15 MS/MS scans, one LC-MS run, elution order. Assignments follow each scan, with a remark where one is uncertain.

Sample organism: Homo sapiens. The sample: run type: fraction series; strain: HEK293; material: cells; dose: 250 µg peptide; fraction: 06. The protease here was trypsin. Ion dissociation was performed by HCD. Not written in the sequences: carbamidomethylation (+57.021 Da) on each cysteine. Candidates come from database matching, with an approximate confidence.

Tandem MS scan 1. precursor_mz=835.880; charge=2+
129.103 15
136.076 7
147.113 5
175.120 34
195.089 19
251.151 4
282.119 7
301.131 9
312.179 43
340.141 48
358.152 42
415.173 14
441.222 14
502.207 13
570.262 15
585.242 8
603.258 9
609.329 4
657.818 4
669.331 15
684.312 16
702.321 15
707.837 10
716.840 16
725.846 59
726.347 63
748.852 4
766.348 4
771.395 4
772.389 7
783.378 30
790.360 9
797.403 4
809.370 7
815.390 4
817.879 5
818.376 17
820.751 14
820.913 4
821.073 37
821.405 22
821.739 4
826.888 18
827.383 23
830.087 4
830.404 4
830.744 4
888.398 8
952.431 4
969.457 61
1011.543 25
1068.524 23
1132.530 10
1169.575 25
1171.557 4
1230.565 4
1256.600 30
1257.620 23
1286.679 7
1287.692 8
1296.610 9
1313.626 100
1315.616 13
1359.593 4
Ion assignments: 175.120 -> y_1; 312.179 -> y_2; 441.222 -> y_3; 570.262 -> y_4; 669.331 -> y_5; 783.378 -> y_6; 969.457 -> y_7; 1068.524 -> y_8; 1169.575 -> y_9; 1256.600 -> y_10; 1313.626 -> y_11; 725.846 -> y_12 2+; 358.152 -> b_3; 415.173 -> b_4; 502.207 -> b_5; 603.258 -> b_6; 702.321 -> b_7; 888.398 -> b_8; 1230.565 -> b_11; 1359.593 -> b_12; 766.348 -> y_6-NH3; 952.431 -> y_7-NH3; 1296.610 -> y_11-NH3; 716.840 -> y_12-H2O 2+; 340.141 -> b_3-H2O; 585.242 -> b_6-H2O; 684.312 -> b_7-H2O; 826.888 -> p-H2O 2+; 827.383 -> p-NH3 2+; 195.089 -> internal-HG; 282.119 -> internal-HGS; 301.131 -> internal-YH; 136.076 -> imm. Y; 726.347 -> y_12 2+ 13C
Interpretation: GYHGSTVWNVEEHR [90%]
Modified residues: none
Measured neutral mass: 1669.745 Da

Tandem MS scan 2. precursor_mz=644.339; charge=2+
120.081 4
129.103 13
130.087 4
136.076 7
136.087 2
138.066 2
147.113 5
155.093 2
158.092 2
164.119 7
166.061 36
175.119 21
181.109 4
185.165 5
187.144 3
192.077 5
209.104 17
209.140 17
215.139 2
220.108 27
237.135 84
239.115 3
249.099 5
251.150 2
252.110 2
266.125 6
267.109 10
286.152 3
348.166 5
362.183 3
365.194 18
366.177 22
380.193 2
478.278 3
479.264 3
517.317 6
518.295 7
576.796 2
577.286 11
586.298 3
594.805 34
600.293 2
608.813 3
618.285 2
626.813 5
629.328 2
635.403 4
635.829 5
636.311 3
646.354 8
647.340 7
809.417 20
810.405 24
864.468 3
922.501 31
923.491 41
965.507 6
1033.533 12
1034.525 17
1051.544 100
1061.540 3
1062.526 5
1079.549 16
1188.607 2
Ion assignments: 175.119 -> y_1; 518.295 -> y_4; 647.340 -> y_5; 810.405 -> y_6; 923.491 -> y_7; 1051.544 -> y_8; 1188.607 -> y_9; 594.805 -> y_9 2+; 237.135 -> b_2; 365.194 -> b_3; 478.278 -> b_4; 158.092 -> y_1-NH3; 286.152 -> y_2-H2O; 629.328 -> y_5-H2O; 1033.533 -> y_8-H2O; 1034.525 -> y_8-NH3; 586.298 -> y_9-NH3 2+; 348.166 -> b_3-NH3; 209.140 -> a_2; 635.829 -> p-NH3 2+; 187.144 -> internal-TI-CO; 215.139 -> internal-TI; 266.125 -> internal-HQ; 136.076 -> imm. Y
Interpretation: VHQLYETIQ[Deamidated]R [75%] or VHQ[Deamidated]LYETIQR [25%]
Too few site-determining ions to place the modification firmly.
Measured neutral mass: 1286.663 Da

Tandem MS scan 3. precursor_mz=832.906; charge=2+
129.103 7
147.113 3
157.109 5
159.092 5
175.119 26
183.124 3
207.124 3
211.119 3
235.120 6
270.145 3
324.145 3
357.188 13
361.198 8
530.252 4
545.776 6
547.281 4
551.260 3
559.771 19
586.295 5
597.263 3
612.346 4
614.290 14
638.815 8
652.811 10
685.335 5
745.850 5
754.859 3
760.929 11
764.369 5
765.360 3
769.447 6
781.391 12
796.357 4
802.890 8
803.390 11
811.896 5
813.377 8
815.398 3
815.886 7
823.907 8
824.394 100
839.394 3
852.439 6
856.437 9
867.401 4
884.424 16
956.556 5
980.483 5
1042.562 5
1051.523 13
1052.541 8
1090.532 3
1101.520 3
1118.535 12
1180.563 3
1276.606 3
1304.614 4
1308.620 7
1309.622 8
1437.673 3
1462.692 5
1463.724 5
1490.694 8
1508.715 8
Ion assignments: 175.119 -> y_1; 361.198 -> y_2; 547.281 -> y_3; 781.391 -> y_5; 980.483 -> y_7; 1051.523 -> y_8; 1180.563 -> y_9; 1308.620 -> y_10; 1437.673 -> y_11; 1508.715 -> y_12; 754.859 -> y_12 2+; 357.188 -> b_3; 614.290 -> b_5; 813.377 -> b_7; 884.424 -> b_8; 1118.535 -> b_10; 559.771 -> b_10 2+; 1304.614 -> b_11; 652.811 -> b_11 2+; 1490.694 -> b_12; 745.850 -> b_12 2+; 157.109 -> y_1-H2O; 530.252 -> y_3-NH3; 764.369 -> y_5-NH3; 211.119 -> b_2-NH3; 597.263 -> b_5-NH3; 796.357 -> b_7-NH3; 867.401 -> b_8-NH3; 551.260 -> b_10-NH3 2+; 586.295 -> a_5; 1462.692 -> a_12; 823.907 -> p-H2O 2+; 824.394 -> p-NH3 2+; 207.124 -> internal-PH-CO; 235.120 -> internal-PH; 324.145 -> internal-HW; 159.092 -> imm. W; 1309.622 -> y_10 13C
Interpretation: RAEQEAQAPHWWR [99%]
Modified residues: none
Measured neutral mass: 1663.797 Da

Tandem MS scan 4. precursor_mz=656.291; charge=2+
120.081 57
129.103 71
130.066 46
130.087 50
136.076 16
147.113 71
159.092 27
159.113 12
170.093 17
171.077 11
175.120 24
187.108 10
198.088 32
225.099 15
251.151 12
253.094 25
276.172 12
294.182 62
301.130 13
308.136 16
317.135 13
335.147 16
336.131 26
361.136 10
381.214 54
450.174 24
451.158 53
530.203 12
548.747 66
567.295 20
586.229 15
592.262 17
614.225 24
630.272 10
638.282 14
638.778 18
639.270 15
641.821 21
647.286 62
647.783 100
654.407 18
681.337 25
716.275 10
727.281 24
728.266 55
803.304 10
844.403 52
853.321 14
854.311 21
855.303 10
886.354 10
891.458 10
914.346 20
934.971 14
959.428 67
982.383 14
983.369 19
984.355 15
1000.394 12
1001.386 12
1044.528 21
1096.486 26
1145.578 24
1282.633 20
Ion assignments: 147.113 -> y_1; 294.182 -> y_2; 381.214 -> y_3; 567.295 -> y_4; 681.337 -> y_5; 844.403 -> y_6; 959.428 -> y_7; 1096.486 -> y_8; 548.747 -> y_8 2+; 592.262 -> y_9 2+; 129.103 -> y_1-H2O; 130.087 -> y_1-NH3; 276.172 -> y_2-H2O; 198.088 -> b_2-H2O; 335.147 -> b_3-H2O; 336.131 -> b_3-NH3; 450.174 -> b_4-H2O; 451.158 -> b_4-NH3; 614.225 -> b_5-NH3; 727.281 -> b_6-H2O; 728.266 -> b_6-NH3; 914.346 -> b_7-NH3; 1000.394 -> b_8-H2O; 1001.386 -> b_8-NH3; 647.286 -> p-H2O 2+; 647.783 -> p-NH3 2+; 225.099 -> internal-SH; 253.094 -> internal-HD; 301.130 -> internal-NW; 530.203 -> internal-HDYN; 120.081 -> imm. F; 136.076 -> imm. Y; 159.092 -> imm. W
Interpretation: QSHDYNWSFK [99%]
Modified residues: none
Measured neutral mass: 1310.567 Da

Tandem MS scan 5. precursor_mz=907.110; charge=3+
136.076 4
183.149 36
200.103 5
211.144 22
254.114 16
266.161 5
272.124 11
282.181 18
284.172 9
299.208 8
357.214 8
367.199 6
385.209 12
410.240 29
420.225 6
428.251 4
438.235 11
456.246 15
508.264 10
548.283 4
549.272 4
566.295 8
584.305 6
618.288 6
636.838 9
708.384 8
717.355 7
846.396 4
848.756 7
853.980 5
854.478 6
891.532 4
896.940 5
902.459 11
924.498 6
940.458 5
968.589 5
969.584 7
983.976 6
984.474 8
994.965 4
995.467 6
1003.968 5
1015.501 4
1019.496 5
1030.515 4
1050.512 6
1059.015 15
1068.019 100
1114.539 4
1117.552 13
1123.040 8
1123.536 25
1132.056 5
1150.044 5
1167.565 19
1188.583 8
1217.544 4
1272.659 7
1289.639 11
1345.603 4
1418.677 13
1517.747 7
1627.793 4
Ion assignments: 284.172 -> y_2; 508.264 -> y_4; 708.384 -> y_6; 902.459 -> y_8; 1030.515 -> y_9; 1117.552 -> y_10; 1188.583 -> y_11; 1289.639 -> y_12; 1418.677 -> y_13; 1517.747 -> y_14; 896.940 -> y_16 2+; 940.458 -> y_17 2+; 983.976 -> y_18 2+; 1019.496 -> y_19 2+; 1068.019 -> y_20 2+; 1132.056 -> y_21 2+; 1167.565 -> y_22 2+; 848.756 -> y_24 3+; 272.124 -> b_3; 385.209 -> b_4; 456.246 -> b_5; 584.305 -> b_6; 266.161 -> y_2-H2O; 1627.793 -> y_15-H2O; 1059.015 -> y_20-H2O 2+; 1123.040 -> y_21-H2O 2+; 1123.536 -> y_21-NH3 2+; 254.114 -> b_3-H2O; 367.199 -> b_4-H2O; 438.235 -> b_5-H2O; 566.295 -> b_6-H2O; 357.214 -> a_4; 428.251 -> a_5; 183.149 -> internal-PI-CO; 200.103 -> internal-AQ; 211.144 -> internal-PI; 282.181 -> internal-PIA; 410.240 -> internal-PIAQ; 618.288 -> internal-PASSFQ; 984.474 -> y_18 2+ 13C
Interpretation: SSPIAQPASSFQVETASQGHSISHHK as its M+1 isotope [90%]
Modified residues: none
Measured neutral mass: 2718.308 Da (M+1 peak)

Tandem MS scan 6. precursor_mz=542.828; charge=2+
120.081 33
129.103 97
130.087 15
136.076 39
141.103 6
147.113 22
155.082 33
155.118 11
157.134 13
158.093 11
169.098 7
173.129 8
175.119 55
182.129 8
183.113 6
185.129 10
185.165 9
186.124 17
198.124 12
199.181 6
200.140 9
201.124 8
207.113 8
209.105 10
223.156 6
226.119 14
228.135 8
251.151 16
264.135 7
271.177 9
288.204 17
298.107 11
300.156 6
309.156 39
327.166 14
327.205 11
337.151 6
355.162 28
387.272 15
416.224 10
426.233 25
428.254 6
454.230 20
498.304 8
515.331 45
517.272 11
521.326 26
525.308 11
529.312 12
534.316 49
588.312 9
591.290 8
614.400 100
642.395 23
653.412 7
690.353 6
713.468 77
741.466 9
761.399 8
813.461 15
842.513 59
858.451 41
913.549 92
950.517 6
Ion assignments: 175.119 -> y_1; 288.204 -> y_2; 387.272 -> y_3; 515.331 -> y_4; 614.400 -> y_5; 713.468 -> y_6; 842.513 -> y_7; 913.549 -> y_8; 158.093 -> y_1-NH3; 271.177 -> y_2-NH3; 498.304 -> y_4-NH3; 226.119 -> b_2-NH3; 355.162 -> b_3-NH3; 454.230 -> b_4-NH3; 534.316 -> p-NH3 2+; 200.140 -> internal-VQ-CO; 228.135 -> internal-VQ; 300.156 -> internal-AEV; 327.205 -> internal-VVQ
Interpretation: [Carbamyl]-KAEVVQVIR [99%]
Modified residues: carbamylation on the N-terminus
Measured neutral mass: 1083.641 Da

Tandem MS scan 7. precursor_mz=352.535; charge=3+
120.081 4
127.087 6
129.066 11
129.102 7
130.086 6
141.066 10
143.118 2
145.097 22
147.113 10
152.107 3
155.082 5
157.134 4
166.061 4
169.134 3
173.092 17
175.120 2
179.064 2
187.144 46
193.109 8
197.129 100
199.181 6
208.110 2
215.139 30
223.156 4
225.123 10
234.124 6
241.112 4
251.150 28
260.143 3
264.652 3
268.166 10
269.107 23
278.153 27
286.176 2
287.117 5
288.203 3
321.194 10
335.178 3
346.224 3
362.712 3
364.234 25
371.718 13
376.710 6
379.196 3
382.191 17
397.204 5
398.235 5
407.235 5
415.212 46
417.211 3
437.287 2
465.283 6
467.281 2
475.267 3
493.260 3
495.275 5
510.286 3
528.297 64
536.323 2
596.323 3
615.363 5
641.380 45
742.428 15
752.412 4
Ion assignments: 147.113 -> y_1; 278.153 -> y_2; 208.110 -> y_3 2+; 264.652 -> y_4 2+; 321.194 -> y_5 2+; 742.428 -> y_6; 371.718 -> y_6 2+; 407.235 -> y_7 2+; 641.380 -> b_6; 129.102 -> y_1-H2O; 130.086 -> y_1-NH3; 260.143 -> y_2-H2O; 510.286 -> y_4-H2O; 362.712 -> y_6-H2O 2+; 398.235 -> y_7-H2O 2+; 225.123 -> b_2-H2O; 397.204 -> b_4-H2O; 215.139 -> a_2; 286.176 -> a_3; 528.297 -> p 2+; 145.097 -> internal-AT-CO; 155.082 -> internal-AT-H2O; 173.092 -> internal-AT; 223.156 -> internal-LH-CO; 241.112 -> internal-HM-CO; 251.150 -> internal-LH; 269.107 -> internal-HM; 364.234 -> internal-LLH; 382.191 -> internal-LHM; 465.283 -> internal-TLLH; 495.275 -> internal-LLHM
Interpretation: ELATLLHMK [99%]
Modified residues: none
Measured neutral mass: 1054.583 Da

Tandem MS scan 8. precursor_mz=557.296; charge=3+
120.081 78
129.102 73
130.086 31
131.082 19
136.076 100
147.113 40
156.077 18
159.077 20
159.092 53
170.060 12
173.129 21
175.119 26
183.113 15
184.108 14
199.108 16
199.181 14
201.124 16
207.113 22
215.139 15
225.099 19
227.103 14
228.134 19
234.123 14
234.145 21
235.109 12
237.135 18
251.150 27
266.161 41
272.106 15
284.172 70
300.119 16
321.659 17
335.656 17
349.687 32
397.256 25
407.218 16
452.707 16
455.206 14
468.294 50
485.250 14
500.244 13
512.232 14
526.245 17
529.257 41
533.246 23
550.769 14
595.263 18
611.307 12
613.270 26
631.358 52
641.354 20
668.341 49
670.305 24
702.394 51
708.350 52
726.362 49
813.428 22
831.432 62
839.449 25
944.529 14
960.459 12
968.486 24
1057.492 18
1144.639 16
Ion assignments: 147.113 -> y_1; 284.172 -> y_2; 397.256 -> y_3; 468.294 -> y_4; 631.358 -> y_5; 702.394 -> y_6; 831.432 -> y_7; 944.529 -> y_8; 1144.639 -> y_10; 641.354 -> y_11 2+; 159.077 -> b_2; 526.245 -> b_5; 726.362 -> b_7; 839.449 -> b_8; 968.486 -> b_9; 129.102 -> y_1-H2O; 130.086 -> y_1-NH3; 266.161 -> y_2-H2O; 813.428 -> y_7-H2O; 407.218 -> y_7-H2O 2+; 272.106 -> b_3-H2O; 595.263 -> b_6-H2O; 708.350 -> b_7-H2O; 131.082 -> a_2; 173.129 -> internal-SL-CO; 183.113 -> internal-SL-H2O; 201.124 -> internal-SL; 207.113 -> internal-AY-CO; 225.099 -> internal-HS; 235.109 -> internal-AY; 237.135 -> internal-VH; 251.150 -> internal-LH; 455.206 -> internal-SMVH; 485.250 -> internal-YALH; 136.076 -> imm. Y
Interpretation: ASMVHSLIEAYALHK [99%]
Modified residues: none
Measured neutral mass: 1668.866 Da

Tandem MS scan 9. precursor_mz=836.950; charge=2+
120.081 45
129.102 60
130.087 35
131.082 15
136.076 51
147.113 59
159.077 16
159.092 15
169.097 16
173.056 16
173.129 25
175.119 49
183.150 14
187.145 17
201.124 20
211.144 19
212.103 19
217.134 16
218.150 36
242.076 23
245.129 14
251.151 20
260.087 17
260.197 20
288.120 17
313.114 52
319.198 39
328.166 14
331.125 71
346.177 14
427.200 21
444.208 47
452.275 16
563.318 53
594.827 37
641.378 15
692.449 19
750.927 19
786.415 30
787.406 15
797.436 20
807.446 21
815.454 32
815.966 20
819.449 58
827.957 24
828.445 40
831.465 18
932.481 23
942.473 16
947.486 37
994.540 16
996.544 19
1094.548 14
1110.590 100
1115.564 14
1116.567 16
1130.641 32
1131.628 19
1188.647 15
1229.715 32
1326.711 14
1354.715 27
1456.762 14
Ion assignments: 147.113 -> y_1; 218.150 -> y_2; 319.198 -> y_3; 563.318 -> y_5; 1130.641 -> y_10; 1229.715 -> y_11; 750.927 -> y_14 2+; 173.056 -> b_1; 260.087 -> b_2; 331.125 -> b_3; 444.208 -> b_4; 786.415 -> b_7; 996.544 -> b_9; 1110.590 -> b_10; 1354.715 -> b_12; 129.102 -> y_1-H2O; 130.087 -> y_1-NH3; 201.124 -> y_2-NH3; 242.076 -> b_2-H2O; 313.114 -> b_3-H2O; 1326.711 -> a_12; 827.957 -> p-H2O 2+; 828.445 -> p-NH3 2+; 131.082 -> internal-SA-CO; 159.077 -> internal-SA; 183.150 -> internal-PL-CO; 211.144 -> internal-PL; 212.103 -> internal-NP; 217.134 -> internal-PF-CO; 245.129 -> internal-PF; 328.166 -> internal-PFT-H2O; 346.177 -> internal-PFT; 120.081 -> imm. F
Interpretation: [Carbamyl]-ESAIVSRPLNPFTAK [99%]
Modified residues: carbamylation on the N-terminus
Measured neutral mass: 1671.885 Da

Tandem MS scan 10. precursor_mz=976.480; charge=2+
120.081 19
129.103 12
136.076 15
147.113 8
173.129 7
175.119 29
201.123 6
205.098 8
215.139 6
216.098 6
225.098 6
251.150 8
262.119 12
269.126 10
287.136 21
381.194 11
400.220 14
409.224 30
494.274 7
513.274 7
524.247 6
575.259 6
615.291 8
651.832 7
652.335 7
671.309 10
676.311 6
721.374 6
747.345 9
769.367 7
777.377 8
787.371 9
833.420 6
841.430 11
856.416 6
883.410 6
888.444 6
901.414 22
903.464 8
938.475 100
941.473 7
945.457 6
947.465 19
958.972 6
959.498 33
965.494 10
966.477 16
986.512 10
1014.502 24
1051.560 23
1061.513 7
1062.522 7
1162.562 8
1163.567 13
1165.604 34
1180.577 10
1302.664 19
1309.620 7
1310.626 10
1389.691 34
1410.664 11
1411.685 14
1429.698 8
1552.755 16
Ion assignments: 175.119 -> y_1; 409.224 -> y_3; 524.247 -> y_4; 671.309 -> y_5; 841.430 -> y_7; 938.475 -> y_8; 1051.560 -> y_9; 1165.604 -> y_10; 1302.664 -> y_11; 651.832 -> y_11 2+; 1389.691 -> y_12; 1552.755 -> y_13; 833.420 -> y_14 2+; 287.136 -> b_3; 400.220 -> b_4; 787.371 -> b_7; 901.414 -> b_8; 1014.502 -> b_9; 888.444 -> y_15-H2O 2+; 269.126 -> b_3-H2O; 769.367 -> b_7-H2O; 883.410 -> b_8-H2O; 986.512 -> a_9; 216.098 -> internal-SQ; 225.098 -> internal-SH; 120.081 -> imm. F; 136.076 -> imm. Y; 652.335 -> y_11 2+ 13C
Interpretation: ASQLYSHNLPGLFDYAR [90%]
Modified residues: none
Measured neutral mass: 1950.945 Da

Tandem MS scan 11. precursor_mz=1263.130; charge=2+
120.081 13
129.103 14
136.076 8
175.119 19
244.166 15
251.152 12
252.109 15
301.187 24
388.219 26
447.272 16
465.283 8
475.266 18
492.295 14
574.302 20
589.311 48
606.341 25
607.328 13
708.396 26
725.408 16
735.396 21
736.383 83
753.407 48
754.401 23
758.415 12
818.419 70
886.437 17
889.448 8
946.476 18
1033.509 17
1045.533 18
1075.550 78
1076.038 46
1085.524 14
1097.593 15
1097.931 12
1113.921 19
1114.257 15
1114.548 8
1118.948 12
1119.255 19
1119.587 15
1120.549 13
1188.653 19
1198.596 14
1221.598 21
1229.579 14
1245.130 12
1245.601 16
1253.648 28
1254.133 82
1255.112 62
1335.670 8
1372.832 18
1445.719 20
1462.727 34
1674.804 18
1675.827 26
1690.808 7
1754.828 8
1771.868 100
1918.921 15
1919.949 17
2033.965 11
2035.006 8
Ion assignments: 244.166 -> y_2; 301.187 -> y_3; 388.219 -> y_4; 574.302 -> y_5; 818.419 -> y_7; 889.448 -> y_8; 946.476 -> y_9; 1033.509 -> y_10; 1120.549 -> y_11; 1221.598 -> y_12; 1462.727 -> y_14; 1674.804 -> y_16; 1771.868 -> y_17; 886.437 -> y_17 2+; 1918.921 -> y_18; 1085.524 -> y_20 2+; 1198.596 -> y_22 2+; 492.295 -> b_4; 606.341 -> b_5; 753.407 -> b_6; 129.103 -> y_1-H2O; 1445.719 -> y_14-NH3; 1754.828 -> y_17-NH3; 475.266 -> b_4-NH3; 589.311 -> b_5-NH3; 735.396 -> b_6-H2O; 736.383 -> b_6-NH3; 725.408 -> a_6; 1253.648 -> p-H2O 2+; 1254.133 -> p-NH3 2+; 251.152 -> internal-LH; 252.109 -> internal-HN; 120.081 -> imm. F
Interpretation: QLLHNFPPDQLTSSGAPFWSGPK as its M+1 isotope [85%]
Modified residues: none
Measured neutral mass: 2524.245 Da (M+1 peak)

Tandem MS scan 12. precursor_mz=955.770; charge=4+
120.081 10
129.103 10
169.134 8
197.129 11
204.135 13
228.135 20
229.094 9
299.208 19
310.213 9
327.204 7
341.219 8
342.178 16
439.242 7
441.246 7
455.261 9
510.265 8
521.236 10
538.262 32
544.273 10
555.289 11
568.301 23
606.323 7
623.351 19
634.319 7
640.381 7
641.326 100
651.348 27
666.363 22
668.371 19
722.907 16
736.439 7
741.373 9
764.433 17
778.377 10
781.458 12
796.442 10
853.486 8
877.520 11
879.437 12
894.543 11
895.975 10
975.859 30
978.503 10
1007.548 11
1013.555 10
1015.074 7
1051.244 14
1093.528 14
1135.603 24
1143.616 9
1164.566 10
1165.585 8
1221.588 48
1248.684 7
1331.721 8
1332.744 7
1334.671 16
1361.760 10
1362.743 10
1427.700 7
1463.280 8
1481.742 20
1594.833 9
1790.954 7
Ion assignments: 204.135 -> y_2; 544.273 -> y_6; 641.326 -> y_7; 879.437 -> y_9; 978.503 -> y_10; 1093.528 -> y_11; 1164.566 -> y_12; 1221.588 -> y_13; 1334.671 -> y_14; 1481.742 -> y_15; 741.373 -> y_15 2+; 1594.833 -> y_16; 1790.954 -> y_18; 895.975 -> y_18 2+; 1463.280 -> y_28 2+; 975.859 -> y_28 3+; 1013.555 -> y_29 3+; 1051.244 -> y_30 3+; 228.135 -> b_3; 327.204 -> b_4; 441.246 -> b_5; 555.289 -> b_6; 668.371 -> b_7; 781.458 -> b_8; 894.543 -> b_9; 1015.074 -> b_19 2+; 129.103 -> y_1-H2O; 538.262 -> b_6-NH3; 651.348 -> b_7-NH3; 764.433 -> b_8-NH3; 877.520 -> b_9-NH3; 299.208 -> a_4; 640.381 -> a_7; 169.134 -> internal-PV-CO; 197.129 -> internal-PV; 229.094 -> internal-NN; 310.213 -> internal-PVI; 341.219 -> internal-NIL; 342.178 -> internal-NNI; 439.242 -> internal-PQGR; 455.261 -> internal-NNIL; 120.081 -> imm. F
Interpretation: LGGVNNILLPQGRPPVFQQPVIFLGADVTHPPAGDGK as its M+1 isotope [90%]
Modified residues: none
Measured neutral mass: 3819.051 Da (M+1 peak)

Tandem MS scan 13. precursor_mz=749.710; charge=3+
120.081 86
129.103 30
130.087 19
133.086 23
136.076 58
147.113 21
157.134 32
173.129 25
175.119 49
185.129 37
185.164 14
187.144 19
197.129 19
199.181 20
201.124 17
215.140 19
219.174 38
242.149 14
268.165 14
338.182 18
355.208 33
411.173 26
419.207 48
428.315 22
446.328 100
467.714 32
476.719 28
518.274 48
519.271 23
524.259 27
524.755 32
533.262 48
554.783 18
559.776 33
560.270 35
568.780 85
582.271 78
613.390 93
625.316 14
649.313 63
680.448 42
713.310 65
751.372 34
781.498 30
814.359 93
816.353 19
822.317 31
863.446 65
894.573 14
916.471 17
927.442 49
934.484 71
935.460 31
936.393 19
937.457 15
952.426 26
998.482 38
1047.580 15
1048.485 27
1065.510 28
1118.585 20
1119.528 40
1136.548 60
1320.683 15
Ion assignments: 175.119 -> y_1; 419.207 -> y_3; 582.271 -> y_4; 713.310 -> y_5; 814.359 -> y_6; 927.442 -> y_7; 998.482 -> y_8; 952.426 -> b_8; 476.719 -> b_8 2+; 1065.510 -> b_9; 533.262 -> b_9 2+; 1136.548 -> b_10; 568.780 -> b_10 2+; 625.316 -> b_11 2+; 1320.683 -> b_12; 355.208 -> y_3-CH4SO; 518.274 -> y_4-CH4SO; 649.313 -> y_5-CH4SO; 863.446 -> y_7-CH4SO; 934.484 -> y_8-CH4SO; 822.317 -> b_7-NH3; 411.173 -> b_7-H2O 2+; 467.714 -> b_8-H2O 2+; 1048.485 -> b_9-NH3; 524.259 -> b_9-H2O 2+; 1119.528 -> b_10-NH3; 559.776 -> b_10-H2O 2+; 560.270 -> b_10-NH3 2+; 157.134 -> internal-AL-CO; 185.129 -> internal-AL; 187.144 -> internal-LT-CO; 197.129 -> internal-LT-H2O; 215.140 -> internal-LT; 136.076 -> imm. Y
Interpretation: QNEQMHALLAIALTMYPM[Oxidation]R [99%]
Modified residues: oxidation on M18
Measured neutral mass: 2246.108 Da

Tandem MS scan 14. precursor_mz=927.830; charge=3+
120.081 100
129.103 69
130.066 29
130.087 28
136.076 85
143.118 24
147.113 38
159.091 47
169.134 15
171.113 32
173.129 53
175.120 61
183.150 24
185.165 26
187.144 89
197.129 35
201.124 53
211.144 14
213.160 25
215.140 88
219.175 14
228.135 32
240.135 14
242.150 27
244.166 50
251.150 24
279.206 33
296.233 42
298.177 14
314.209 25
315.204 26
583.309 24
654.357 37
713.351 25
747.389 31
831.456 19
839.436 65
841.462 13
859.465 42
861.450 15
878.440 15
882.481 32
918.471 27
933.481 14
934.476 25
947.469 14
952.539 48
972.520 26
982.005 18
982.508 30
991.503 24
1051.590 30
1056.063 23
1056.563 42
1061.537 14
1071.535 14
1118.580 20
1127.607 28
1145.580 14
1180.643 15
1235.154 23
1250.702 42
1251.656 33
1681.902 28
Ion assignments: 147.113 -> y_1; 654.357 -> y_6; 839.436 -> y_8; 952.539 -> y_9; 1051.590 -> y_10; 1250.702 -> y_12; 1681.902 -> y_16; 841.462 -> y_16 2+; 1056.063 -> y_20 2+; 215.140 -> b_2; 314.209 -> b_3; 129.103 -> y_1-H2O; 130.087 -> y_1-NH3; 130.066 -> y_2-NH3 2+; 1118.580 -> y_22-NH3 2+; 197.129 -> b_2-H2O; 583.309 -> b_6-NH3; 187.144 -> a_2; 228.135 -> internal-GIG; 242.150 -> internal-AGL; 120.081 -> imm. F; 1056.563 -> y_20 2+ 13C
Interpretation: TLVTNAAMQGIGFNIAQVLGQHAGLEK [90%]
Modified residues: none
Measured neutral mass: 2780.468 Da

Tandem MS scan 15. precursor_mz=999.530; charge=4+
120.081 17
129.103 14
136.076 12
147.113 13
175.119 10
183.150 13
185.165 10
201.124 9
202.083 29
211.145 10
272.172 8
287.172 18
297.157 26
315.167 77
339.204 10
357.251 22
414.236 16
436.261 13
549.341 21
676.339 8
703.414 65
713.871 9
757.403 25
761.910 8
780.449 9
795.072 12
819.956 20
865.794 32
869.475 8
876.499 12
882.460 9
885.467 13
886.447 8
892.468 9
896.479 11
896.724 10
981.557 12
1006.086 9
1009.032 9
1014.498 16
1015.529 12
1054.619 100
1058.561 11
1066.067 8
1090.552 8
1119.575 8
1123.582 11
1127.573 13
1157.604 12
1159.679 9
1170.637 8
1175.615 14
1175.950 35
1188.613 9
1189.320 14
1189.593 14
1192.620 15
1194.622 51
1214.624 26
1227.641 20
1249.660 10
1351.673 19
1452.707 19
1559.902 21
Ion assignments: 175.119 -> y_1; 272.172 -> y_2; 757.403 -> y_6; 885.467 -> y_7; 1014.498 -> y_8; 1127.573 -> y_9; 1214.624 -> y_10; 1351.673 -> y_11; 676.339 -> y_11 2+; 1452.707 -> y_12; 892.468 -> y_15 2+; 1192.620 -> y_21 2+; 1119.575 -> y_29 3+; 1175.615 -> y_31 3+; 1194.622 -> y_32 3+; 1227.641 -> y_33 3+; 202.083 -> b_2; 315.167 -> b_3; 414.236 -> b_4; 297.157 -> b_3-H2O; 287.172 -> a_3; 201.124 -> internal-SL; 339.204 -> internal-LAGP; 120.081 -> imm. F; 136.076 -> imm. Y; 1175.950 -> y_31 3+ 13C
Interpretation: NSLVGPAWQTGLHHLAGPVYIFAITHSLEQPWTTPR [90%]
Modified residues: none
Measured neutral mass: 3994.091 Da